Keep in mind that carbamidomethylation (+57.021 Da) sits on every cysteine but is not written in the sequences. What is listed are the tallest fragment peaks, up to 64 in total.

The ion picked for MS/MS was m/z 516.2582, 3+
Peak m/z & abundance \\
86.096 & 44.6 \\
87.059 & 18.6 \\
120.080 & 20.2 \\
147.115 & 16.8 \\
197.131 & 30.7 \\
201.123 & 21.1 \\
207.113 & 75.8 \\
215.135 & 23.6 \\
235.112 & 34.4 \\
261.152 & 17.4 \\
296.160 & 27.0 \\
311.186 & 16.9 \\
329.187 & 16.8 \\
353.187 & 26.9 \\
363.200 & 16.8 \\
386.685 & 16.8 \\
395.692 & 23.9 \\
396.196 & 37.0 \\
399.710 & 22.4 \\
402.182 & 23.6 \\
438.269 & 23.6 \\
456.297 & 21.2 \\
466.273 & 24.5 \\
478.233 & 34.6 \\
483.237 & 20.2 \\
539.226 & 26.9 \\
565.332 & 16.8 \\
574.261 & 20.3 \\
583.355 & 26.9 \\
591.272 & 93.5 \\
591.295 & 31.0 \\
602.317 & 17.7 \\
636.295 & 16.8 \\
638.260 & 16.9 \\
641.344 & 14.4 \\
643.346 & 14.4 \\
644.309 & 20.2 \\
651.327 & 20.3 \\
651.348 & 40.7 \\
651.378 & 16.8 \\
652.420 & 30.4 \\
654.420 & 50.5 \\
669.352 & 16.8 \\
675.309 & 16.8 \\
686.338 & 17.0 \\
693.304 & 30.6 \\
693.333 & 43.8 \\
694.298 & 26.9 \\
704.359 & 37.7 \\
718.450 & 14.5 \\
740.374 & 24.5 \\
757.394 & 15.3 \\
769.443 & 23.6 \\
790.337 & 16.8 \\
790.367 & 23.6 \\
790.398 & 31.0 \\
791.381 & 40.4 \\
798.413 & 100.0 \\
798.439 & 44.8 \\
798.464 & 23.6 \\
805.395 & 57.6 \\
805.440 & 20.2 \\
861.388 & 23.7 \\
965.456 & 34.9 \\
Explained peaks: 363.200 y3 +STR, 478.233 y4 +D, 636.295 y6 +SA, 693.304 y7 +G, 790.367 y8 +P, 395.692 y8(2+), 686.338 b6, 757.394 b7 +A, 675.309 y7-18, 386.685 y8-18(2+), 644.309 y13-17(2+), 215.135 a2, 86.096 imm(L/I)
Best match: ELISWGAPGSADSTR
Confidence: 0.90
Modifications: none; Calculated monoisotopic mass: 1545.7423 Da; Precursor mass error: +6.7 ppm; Bond coverage: 6 of 14; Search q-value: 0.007; Neutral mass: 1545.753 Da; Order not fixed by the main ion series: E1-G6, S10-A11, S13-R15

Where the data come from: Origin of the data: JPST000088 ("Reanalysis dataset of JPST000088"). The biological source of the sample is Homo sapiens. Protein digestion was performed with trypsin. For these measurements the instrument was TripleTOF 5600.